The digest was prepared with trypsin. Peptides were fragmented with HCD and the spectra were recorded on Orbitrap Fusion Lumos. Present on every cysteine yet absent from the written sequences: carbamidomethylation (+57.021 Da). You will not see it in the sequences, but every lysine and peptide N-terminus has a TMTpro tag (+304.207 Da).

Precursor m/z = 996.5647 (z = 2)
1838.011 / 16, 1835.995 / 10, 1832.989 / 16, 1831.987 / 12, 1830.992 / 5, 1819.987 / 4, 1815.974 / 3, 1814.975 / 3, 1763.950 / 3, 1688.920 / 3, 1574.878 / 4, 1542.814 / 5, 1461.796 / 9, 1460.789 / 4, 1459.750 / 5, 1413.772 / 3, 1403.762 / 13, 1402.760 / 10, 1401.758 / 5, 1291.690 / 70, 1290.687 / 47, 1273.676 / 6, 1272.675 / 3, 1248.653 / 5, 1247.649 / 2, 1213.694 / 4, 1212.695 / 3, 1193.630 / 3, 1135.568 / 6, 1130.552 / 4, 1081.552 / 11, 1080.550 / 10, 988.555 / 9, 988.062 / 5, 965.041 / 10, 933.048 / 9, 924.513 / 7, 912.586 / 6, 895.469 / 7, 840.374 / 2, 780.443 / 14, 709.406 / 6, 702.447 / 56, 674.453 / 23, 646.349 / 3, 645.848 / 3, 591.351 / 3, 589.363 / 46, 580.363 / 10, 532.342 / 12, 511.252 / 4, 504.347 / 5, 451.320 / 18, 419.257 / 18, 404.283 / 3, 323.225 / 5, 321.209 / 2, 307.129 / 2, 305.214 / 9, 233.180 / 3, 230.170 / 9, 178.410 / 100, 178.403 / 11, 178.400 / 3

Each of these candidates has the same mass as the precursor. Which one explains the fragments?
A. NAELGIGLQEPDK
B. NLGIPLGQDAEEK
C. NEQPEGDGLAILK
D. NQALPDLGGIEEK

Answer: B (NLGIPLGQDAEEK). Matched b and y ions by option: 2 for A, 17 for B, 2 for C and 4 for D.

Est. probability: 0.99
Labelled peaks: 305.214 -> whole tag; 419.257 -> b(1); 451.320 -> y(1); 504.347 -> a(2); 511.252 -> internal-PLGQD; 532.342 -> b(2); 580.363 -> y(2); 589.363 -> b(3); 645.848 -> y(9) 2+; 646.349 -> y(9) 2+ M+1; 674.453 -> a(4); 702.447 -> b(4); 709.406 -> y(3); 780.443 -> y(4); 895.469 -> y(5); 912.586 -> b(6); 988.062 -> prec-NH3 2+; 988.555 -> prec-NH3 2+ M+1; 1080.550 -> y(7); 1081.552 -> y(7) M+1; 1193.630 -> y(8); 1212.695 -> b(9); 1213.694 -> b(9) M+1; 1272.675 -> y(9)-H2O; 1290.687 -> y(9); 1291.690 -> y(9) M+1; 1403.762 -> y(10); 1460.789 -> y(11)